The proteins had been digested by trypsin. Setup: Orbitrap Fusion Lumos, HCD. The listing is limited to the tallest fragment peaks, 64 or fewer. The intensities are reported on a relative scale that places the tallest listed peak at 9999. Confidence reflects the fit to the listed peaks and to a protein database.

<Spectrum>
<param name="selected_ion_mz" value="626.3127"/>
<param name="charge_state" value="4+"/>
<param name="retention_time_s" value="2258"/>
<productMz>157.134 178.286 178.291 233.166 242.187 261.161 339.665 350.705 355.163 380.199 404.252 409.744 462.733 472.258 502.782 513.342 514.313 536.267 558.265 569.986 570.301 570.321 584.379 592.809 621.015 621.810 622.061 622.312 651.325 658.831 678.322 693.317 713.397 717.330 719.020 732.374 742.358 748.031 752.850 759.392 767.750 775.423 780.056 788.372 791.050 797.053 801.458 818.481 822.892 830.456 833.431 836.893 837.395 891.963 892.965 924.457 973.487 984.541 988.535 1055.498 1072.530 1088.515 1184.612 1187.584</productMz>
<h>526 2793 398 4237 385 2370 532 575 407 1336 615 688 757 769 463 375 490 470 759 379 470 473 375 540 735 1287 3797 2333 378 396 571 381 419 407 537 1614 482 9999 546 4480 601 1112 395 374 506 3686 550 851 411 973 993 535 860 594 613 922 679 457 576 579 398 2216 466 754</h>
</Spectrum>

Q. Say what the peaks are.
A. 404.252 y3 | 759.392 y6 | 380.199 y6^2 | 973.487 y8 | 1088.515 y9 | 1187.584 y10 | 717.330 y12^2 | 752.850 y13^2 | 788.372 y14^2 | 836.893 y15^2 | 558.265 y15^3 | 719.020 y20^3 | 748.031 y21^3 | 797.053 y22^3 | 261.161 b2 | 830.456 b8 | 1184.612 b12 | 592.809 b12^2 | 822.892 b16^2 | 233.166 a2 | 621.810 prec-18^4 | 622.061 prec-17^4 | 355.163 int. PAAD | 622.312 prec-17^4+i | 837.395 y15^2+i

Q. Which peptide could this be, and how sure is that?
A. {"IFSARPGTPAADMVDDVPEEEKK": "99%"}

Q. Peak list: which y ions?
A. y3, y6, y8, y9, y10, y12, y13, y14, y15, y20, y21 and y22.